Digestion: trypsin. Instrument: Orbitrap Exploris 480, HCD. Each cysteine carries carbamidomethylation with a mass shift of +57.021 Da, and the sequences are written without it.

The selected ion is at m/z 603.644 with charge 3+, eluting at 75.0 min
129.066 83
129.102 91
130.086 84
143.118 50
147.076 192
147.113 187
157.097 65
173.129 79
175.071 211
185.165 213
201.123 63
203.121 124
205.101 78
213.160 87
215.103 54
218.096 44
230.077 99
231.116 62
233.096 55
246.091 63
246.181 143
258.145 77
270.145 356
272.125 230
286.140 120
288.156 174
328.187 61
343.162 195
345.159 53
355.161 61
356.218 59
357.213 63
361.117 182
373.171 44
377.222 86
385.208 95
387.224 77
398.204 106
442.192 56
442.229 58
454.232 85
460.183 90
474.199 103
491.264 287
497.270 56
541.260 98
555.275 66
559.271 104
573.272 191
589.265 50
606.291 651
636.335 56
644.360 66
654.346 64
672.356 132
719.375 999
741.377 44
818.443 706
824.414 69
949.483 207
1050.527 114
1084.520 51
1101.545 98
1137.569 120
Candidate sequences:
#1 SSIVDGLSTMVIDNMVK - 99%
Modifications: none; Share of listed intensity explained: 85%; Residues whose order the peaks leave open: D5-G6
Assigned peaks:
y1	147.113
y2	246.181
y3	377.222
y4	491.264
y5	606.291
y6	719.375
y7	818.443
y8	949.483
y9	1050.527
y10	1137.569
b2	175.071
b3	288.156
b4	387.224
b6	559.271
b7	672.356
y1-H2O	129.102
y1-NH3	130.086
y5-NH3	589.265
b3-H2O	270.145
b6-H2O	541.260
b8-H2O	741.377
a2	147.076
a7	644.360
internal SI-CO	173.129
internal IV-CO	185.165
internal SI	201.123
internal MV-CO	203.121
internal TM-CO	205.101
internal IV	213.160
internal VD	215.103
internal NM-CO	218.096
internal DN	230.077
internal MV	231.116
internal TM	233.096
internal NM	246.091
internal GLS	258.145
internal VDG	272.125
internal DGL	286.140
internal IVD	328.187
internal IDN	343.162
internal NMV	345.159
internal DNM	361.117
internal DGLS	373.171
internal IVDG	385.208
internal VIDN	442.229
internal DNMV	460.183
internal IDNM	474.199